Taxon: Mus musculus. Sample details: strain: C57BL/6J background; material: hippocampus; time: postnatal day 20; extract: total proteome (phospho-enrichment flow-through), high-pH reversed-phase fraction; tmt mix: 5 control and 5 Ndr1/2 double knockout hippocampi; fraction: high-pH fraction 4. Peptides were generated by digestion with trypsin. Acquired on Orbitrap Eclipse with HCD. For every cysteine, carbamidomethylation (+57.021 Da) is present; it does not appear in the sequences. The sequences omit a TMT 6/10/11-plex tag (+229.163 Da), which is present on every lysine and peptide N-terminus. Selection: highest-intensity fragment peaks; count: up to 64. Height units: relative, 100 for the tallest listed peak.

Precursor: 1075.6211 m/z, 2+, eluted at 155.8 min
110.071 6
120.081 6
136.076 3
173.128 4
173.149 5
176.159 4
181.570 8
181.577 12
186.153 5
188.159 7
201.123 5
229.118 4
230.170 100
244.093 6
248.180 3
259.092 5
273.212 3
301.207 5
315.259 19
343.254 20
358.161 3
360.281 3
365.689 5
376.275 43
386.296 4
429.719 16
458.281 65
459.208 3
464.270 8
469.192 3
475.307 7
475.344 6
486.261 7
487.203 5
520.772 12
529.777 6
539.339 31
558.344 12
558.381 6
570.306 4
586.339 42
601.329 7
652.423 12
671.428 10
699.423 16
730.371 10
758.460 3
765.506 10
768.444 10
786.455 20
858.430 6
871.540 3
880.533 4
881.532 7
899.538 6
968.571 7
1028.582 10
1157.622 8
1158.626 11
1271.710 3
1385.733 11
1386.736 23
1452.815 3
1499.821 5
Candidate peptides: {"IDQISIEELDIIYK": "confident"}
Elemental formula: C93[13C]8H166N18[15N]2O30; Calculated monoisotopic mass: 2149.2288 Da; Error: -0.5 ppm; Protein: Developmentally-regulated GTP-binding protein 1 (Drg1, P32233); Observed mass: 2149.228 Da; Order not fixed by the main ion series: none
Peak annotations: Y immonium (136.076) | internal IS-28 (173.128) | internal IS (201.123) | internal LD (229.118) | tag ion (230.170) | internal DQ (244.093) | internal EE (259.092) | a1 (315.259) | b1 (343.254) | internal ELD (358.161) | y1 (376.275) | b2 (458.281) | internal SIEE (459.208) | internal EELD (487.203) | y2 (539.339) | a3 (558.344) | b3 (586.339) | y3 (652.423) | a4 (671.428) | b4 (699.423) | a5 (758.460) | y4 (765.506) | b5-18 (768.444) | b5 (786.455) | a6 (871.540) | y5 (880.533) | b6-18 (881.532) | b6 (899.538) | b7 (1028.582) | b8 (1157.622) | b8 13C (1158.626) | b10 (1385.733)